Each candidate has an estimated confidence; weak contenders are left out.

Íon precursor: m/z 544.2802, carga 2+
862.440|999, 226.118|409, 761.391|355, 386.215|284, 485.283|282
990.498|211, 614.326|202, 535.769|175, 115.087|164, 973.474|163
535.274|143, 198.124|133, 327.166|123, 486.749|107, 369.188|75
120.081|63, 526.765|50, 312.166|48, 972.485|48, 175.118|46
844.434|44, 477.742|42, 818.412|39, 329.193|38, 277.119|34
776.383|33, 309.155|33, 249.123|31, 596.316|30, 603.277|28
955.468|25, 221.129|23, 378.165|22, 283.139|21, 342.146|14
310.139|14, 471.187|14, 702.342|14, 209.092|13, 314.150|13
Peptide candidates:
- PQTFEVGPGR (confident)
Mods: none | Chemical formula: C48H74N14O15 | Theoretical neutral mass: 1086.5458 Da | Mass error: +0.0 ppm | Intensity explained: 91% | Cleavages seen: 8 of 9 | Protein: Malonyl-CoA-acyl carrier protein transacylase, mitochondrial (MCAT, Q8IVS2) | Residues: 343-352 | Species: Homo sapiens | Neutral mass: 1086.546 Da | Residues whose order the peaks leave open: P8-G9
Fragment assignments: 862.440 y8, 226.118 b2, 761.391 y7, 386.215 y4, 485.283 y5, 990.498 y9, 614.326 y6, 535.769 precursor-NH3 2+, 973.474 y9-NH3, 535.274 precursor-H2O 2+, 198.124 a2, 327.166 b3, 486.749 y9-H2O 2+, 369.188 y4-NH3, 120.081 imm(F), 312.166 y3-NH3, 972.485 y9-H2O, 175.118 y1, 844.434 y8-H2O, 329.193 y3, 277.119 int. FE, 309.155 b3-H2O, 249.123 int. TF, 596.316 y6-H2O, 603.277 b5, 221.129 int. TF-CO, 378.165 int. TFE, 310.139 b3-NH3, 702.342 b6, 209.092 b2-NH3

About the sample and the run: The analysed material came from Homo sapiens. For these spectra the fragmentation method was HCD.